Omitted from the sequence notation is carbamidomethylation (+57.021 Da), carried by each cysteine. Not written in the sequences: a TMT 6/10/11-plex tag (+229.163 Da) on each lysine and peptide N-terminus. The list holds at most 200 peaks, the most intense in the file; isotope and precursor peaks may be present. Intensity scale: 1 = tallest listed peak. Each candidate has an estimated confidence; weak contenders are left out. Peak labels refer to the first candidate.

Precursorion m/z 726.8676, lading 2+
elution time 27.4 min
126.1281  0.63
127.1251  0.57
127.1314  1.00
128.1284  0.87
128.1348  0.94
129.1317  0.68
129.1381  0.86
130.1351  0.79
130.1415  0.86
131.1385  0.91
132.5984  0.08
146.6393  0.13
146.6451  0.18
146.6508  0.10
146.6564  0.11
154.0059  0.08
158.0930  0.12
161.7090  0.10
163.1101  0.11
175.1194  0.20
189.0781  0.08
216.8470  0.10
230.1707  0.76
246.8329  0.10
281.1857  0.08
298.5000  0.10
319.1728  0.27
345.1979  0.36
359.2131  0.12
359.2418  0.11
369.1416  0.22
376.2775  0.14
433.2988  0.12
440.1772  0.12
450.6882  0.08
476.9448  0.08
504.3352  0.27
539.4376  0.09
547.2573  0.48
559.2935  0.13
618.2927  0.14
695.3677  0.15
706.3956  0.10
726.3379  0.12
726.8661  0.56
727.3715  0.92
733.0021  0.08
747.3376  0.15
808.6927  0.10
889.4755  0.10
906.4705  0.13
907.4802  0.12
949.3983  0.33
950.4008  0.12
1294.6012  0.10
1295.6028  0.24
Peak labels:
126.1281	tag reporter
127.1251	tag reporter
127.1314	tag reporter
128.1284	tag reporter
128.1348	tag reporter
129.1317	tag reporter
129.1381	tag reporter
130.1351	tag reporter
130.1415	tag reporter
131.1385	tag reporter
230.1707	intact tag
345.1979	b1
376.2775	y1
433.2988	y2
504.3352	y3
547.2573	b3
618.2927	b4
706.3956	y5
726.8661	parent 2+
727.3715	parent 2+ isotope
747.3376	b5
906.4705	y7
907.4802	y7 isotope
949.3983	b7
950.4008	b7 isotope
Putative IDs:
  DSDAESDAGK (99%)
Chemical formula: C53[13C]8H99N13[15N]2O25
Mass error: +4.2 ppm
Intensity explained: 77%
Precursor neutral mass: 1451.721 Da
Order taken from the database: S2-D3, S6-D7

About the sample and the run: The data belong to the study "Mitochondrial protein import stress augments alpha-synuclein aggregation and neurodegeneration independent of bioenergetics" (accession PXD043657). Material from Mus musculus was analysed. Triton X-100 insoluble spinal cord fraction, EasyPep trypsin/Lys-C digestion, TMT labelling, pooled, high-pH reversed-phase fractionation into 8 fractions, 135 min nanoLC gradient, Orbitrap Fusion Lumos, MS2 at 50k resolution. Recorded for this sample: material: spinal cord, Triton X-100 insoluble fraction; extract: 0.5% Triton X-100 insoluble fraction. Protein cleavage by trypsin. Spectrometer: Orbitrap Fusion Lumos.